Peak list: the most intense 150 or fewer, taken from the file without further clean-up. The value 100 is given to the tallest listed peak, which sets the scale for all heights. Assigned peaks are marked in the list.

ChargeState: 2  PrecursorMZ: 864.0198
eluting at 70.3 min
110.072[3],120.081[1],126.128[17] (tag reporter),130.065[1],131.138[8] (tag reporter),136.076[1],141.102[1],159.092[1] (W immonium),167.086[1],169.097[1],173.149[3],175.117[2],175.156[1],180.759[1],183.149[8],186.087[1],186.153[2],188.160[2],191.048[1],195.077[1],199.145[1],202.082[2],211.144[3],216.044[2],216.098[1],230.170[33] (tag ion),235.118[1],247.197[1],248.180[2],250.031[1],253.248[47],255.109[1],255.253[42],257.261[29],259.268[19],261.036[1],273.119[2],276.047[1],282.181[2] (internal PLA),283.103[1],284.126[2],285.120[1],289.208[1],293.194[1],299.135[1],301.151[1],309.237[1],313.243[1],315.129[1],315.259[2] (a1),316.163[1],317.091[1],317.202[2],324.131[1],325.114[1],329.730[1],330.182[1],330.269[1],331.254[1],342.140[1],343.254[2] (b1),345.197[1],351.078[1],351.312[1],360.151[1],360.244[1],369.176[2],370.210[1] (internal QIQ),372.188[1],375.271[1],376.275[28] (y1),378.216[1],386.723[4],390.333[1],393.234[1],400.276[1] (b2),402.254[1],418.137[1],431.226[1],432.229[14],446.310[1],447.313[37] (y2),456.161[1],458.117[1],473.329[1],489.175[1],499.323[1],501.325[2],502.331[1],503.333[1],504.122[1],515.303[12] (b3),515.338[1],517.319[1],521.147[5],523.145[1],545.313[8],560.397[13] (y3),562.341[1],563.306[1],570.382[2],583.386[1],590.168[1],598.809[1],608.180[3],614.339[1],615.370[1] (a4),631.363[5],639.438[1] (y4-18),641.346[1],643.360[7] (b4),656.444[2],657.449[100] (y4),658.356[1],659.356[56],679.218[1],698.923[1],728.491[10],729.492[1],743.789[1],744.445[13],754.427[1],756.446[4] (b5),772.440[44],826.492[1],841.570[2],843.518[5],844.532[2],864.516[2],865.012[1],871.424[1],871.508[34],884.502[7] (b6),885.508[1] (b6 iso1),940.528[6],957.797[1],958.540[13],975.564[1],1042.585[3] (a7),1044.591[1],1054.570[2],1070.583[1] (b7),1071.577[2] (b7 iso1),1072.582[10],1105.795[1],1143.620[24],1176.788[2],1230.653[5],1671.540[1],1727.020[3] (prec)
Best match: (tmt)-IGDQIQWPLAK(tmt)
How sure: 99%
Runners-up: none
Modified residues: a TMT 6/10/11-plex tag on the N-terminus and a TMT 6/10/11-plex tag on K11; Monoisotopic mass: 1726.0183 Da; Precursor error: +3.9 ppm; Share of listed intensity explained: 36%; Bond coverage: 10 of 10; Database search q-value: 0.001; Source protein: Senescence domain-containing protein (KIW84_073925, A0A9D4VPY0); Taxon: Pisum sativum

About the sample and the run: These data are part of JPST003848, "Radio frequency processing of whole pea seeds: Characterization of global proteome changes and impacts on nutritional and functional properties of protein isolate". The analysed material came from Lathyrus oleraceus subsp. oleraceus. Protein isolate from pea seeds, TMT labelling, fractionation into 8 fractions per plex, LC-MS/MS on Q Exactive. Sample details: material: seed protein isolate. The digestion used trypsin. MS instrument: Q Exactive.